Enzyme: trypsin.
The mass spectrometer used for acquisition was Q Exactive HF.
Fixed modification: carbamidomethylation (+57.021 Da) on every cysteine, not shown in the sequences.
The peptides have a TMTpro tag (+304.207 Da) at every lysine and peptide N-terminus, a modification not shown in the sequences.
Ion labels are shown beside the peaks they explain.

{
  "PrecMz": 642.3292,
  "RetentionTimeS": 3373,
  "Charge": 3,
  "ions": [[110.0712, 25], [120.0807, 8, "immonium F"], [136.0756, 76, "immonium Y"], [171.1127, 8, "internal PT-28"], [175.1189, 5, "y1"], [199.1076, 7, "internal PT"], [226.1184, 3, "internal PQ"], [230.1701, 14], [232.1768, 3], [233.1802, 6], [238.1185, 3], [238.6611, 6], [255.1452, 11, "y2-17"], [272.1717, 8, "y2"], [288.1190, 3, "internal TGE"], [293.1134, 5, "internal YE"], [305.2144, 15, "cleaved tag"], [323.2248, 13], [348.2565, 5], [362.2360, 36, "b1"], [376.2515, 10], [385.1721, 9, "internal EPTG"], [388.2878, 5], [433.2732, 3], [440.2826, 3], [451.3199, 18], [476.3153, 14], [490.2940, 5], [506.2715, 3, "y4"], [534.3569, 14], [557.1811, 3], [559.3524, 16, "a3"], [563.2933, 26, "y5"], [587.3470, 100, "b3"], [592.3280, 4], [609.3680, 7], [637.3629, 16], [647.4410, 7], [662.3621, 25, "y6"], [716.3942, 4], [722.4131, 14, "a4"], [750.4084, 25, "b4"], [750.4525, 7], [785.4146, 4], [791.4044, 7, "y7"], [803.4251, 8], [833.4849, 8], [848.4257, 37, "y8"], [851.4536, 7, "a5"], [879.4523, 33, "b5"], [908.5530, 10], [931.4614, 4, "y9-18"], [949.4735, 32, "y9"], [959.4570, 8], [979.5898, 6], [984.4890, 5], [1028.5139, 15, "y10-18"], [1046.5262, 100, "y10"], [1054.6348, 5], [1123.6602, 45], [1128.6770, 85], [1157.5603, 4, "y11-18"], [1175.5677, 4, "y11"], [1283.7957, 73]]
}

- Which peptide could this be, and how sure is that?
  GPQYEPTGEVGSFPR
Estimated probability: 99%
Alternatives: none close

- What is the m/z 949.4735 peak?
  The peak at m/z 949.4735 is the ion y9, which here means the last 9 residues (TGEVGSFPR), charge 1+.

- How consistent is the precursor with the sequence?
  Expected m/z 642.3290; deviation +0.3 ppm.

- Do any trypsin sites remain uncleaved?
  None.

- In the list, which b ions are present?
  b1, b3, b4 and b5.